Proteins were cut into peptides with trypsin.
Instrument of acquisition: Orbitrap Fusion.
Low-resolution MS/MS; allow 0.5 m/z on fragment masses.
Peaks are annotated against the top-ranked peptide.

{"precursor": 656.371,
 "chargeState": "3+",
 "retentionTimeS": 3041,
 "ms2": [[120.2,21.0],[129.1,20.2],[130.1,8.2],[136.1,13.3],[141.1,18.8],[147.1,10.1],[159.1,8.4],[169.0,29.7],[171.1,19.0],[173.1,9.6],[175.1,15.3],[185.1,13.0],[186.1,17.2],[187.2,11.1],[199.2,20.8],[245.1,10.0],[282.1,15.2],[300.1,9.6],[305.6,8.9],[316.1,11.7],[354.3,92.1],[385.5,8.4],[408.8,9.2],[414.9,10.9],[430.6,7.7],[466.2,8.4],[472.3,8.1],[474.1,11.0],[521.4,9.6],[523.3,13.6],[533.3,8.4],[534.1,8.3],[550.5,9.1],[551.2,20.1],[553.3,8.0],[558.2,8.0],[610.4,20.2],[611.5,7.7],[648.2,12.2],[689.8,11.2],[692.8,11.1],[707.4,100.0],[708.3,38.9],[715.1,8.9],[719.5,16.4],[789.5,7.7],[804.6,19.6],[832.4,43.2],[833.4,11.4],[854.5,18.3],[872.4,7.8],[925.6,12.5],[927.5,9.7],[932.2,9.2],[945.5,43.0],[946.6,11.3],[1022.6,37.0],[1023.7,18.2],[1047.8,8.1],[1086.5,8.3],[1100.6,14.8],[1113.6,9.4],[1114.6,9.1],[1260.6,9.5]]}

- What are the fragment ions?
  175.1 y(1); 173.1 y(3)²⁺; 553.3 y(5); 610.4 y(6); 707.4 y(7); 354.3 y(7)²⁺; 854.5 y(8); 925.6 y(9); 1022.6 y(10); 199.2 b(2); 551.2 b(5); 648.2 b(6); 719.5 b(7); 832.4 b(8); 945.5 b(9); 1113.6 b(11); 1260.6 b(12); 533.3 b(5)-H2O; 927.5 b(9)-H2O; 171.1 a(2); 120.2 Imm-F; 611.5 y(6)+i; 708.3 y(7)+i; 833.4 b(8)+i; 946.6 b(9)+i; 1023.7 y(10)+i

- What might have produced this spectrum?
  {"VVNTHPALLPAFPGAHAVR": 0.99}

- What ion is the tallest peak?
  The signal at m/z 707.4 corresponds to y(7), namely the last 7 residues (PGAHAVR), charge 1+.

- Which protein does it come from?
  Phosphoribosylglycinamide formyltransferase (purN, I7FKH1), residues 114 to 132.

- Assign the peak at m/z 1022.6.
  m/z 1022.6 is labelled y(10), which refers to the last 10 residues (PAFPGAHAVR), charge 1+.

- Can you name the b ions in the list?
  b2, b5, b6, b7, b8, b9, b11 and b12.